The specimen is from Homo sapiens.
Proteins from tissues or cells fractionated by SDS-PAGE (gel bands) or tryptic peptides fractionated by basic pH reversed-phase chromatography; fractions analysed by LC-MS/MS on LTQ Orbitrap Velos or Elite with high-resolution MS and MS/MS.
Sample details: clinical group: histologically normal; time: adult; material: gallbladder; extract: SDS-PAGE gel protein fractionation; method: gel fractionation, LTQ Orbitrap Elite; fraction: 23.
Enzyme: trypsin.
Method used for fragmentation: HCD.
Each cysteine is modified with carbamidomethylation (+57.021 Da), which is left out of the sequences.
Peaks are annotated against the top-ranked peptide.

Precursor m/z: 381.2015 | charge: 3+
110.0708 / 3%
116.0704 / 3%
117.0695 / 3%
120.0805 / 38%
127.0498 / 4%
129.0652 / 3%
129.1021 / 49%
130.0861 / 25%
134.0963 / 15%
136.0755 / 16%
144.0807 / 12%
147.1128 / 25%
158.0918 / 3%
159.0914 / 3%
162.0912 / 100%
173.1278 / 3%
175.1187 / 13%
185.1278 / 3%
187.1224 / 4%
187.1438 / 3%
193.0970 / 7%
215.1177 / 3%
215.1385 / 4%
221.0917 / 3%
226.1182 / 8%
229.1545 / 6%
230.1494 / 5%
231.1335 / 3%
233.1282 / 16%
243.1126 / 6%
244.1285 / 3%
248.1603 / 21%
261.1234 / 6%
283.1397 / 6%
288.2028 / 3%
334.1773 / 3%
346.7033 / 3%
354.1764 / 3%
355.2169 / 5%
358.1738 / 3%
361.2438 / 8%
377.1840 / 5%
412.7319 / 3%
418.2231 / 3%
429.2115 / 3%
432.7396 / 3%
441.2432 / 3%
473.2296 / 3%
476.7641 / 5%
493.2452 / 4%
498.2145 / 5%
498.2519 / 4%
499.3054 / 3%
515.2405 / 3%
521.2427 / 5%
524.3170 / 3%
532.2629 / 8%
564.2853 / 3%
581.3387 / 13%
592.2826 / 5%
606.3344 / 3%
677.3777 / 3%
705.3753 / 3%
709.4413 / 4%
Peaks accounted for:
* 147.1128 = y1 +K
* 248.1603 = y2 +T
* 361.2438 = y3 +L
* 524.3170 = y4 +Y
* 581.3387 = y5 +G
* 709.4413 = y6 +K
* 355.2169 = y6^2+
* 412.7319 = y7^2+ +D
* 441.2432 = y8^2+ +G
* 476.7641 = y9^2+ +A
* 261.1234 = b2 +[Acetyl]-FA
* 498.2519 = b9^2+
* 129.1021 = y1-H2O
* 130.0861 = y1-NH3
* 230.1494 = y2-H2O
* 231.1335 = y2-NH3
* 116.0704 = y2-NH3^2+
* 346.7033 = y6-NH3^2+
* 243.1126 = b2-H2O
* 162.0912 = a1
* 233.1282 = a2
* 129.0652 = internal AG
* 187.1438 = internal LT-CO
* 193.0970 = internal GY-CO
* 215.1385 = internal LT
* 221.0917 = internal GY
* 244.1285 = internal DK
* 334.1773 = internal GYL
* 358.1738 = internal GDKG
* 120.0805 = F immonium
* 136.0755 = Y immonium
Sequences that fit:
#1 [Acetyl]-FAGDKGYLTK | firm
Modifications: acetylation on the N-terminus | Calculated monoisotopic mass: 1140.5815 Da | Error: +1.0 ppm | Bond coverage: 9 of 9 | From protein: Protein S100-A10 (S100A10, P60903) | Protein's organism: Homo sapiens | Neutral mass: 1140.583 Da